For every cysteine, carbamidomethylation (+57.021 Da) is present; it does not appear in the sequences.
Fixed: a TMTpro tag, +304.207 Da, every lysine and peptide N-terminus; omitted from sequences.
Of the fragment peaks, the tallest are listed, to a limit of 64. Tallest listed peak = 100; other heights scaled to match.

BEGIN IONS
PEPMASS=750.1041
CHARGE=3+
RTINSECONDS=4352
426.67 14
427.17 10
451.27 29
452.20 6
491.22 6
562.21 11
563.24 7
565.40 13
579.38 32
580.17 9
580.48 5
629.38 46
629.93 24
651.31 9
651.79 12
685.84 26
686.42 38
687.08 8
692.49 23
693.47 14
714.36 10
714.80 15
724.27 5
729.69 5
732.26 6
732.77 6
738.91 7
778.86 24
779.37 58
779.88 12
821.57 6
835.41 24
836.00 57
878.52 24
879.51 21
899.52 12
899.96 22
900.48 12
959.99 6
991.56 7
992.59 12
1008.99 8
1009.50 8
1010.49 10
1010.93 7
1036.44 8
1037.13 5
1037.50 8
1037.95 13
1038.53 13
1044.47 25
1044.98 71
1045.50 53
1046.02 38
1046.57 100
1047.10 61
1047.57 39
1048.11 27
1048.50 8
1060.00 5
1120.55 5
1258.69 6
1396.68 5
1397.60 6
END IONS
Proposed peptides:
- KDEFEIGELQK [0.99]
Modified residues: only the fixed ones
Calculated mass: 2247.2932 Da
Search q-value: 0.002
Precursor neutral mass: 2247.290 Da
Peptide ends: one end was not made by the enzyme
Stretches of unproven order: K1-D2
Peak assignments:
- 426.67: b2 2+
- 451.27: y1
- 452.20: y1 13C
- 491.22: b3 2+
- 579.38: y2
- 629.38: b5 2+
- 685.84: b6 2+
- 692.49: y3
- 714.80: b7 2+
- 779.37: b8 2+
- 821.57: y4
- 835.41: b9 2+ or b2-NH3
- 878.52: y5
- 899.96: b10 2+
- 991.56: y6
- 1120.55: y7
- 1396.68: y9
- 1397.60: y9 13C

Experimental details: The sample derives from Streptomyces formicae. Sample details: material: whole-cell biomass; medium: SFM agar; time: 5 days growth. The digest was prepared with trypsin. Spectra were acquired by CID fragmentation; the instrument was Orbitrap Eclipse. The fragment scans are low resolution (about ±0.5 m/z).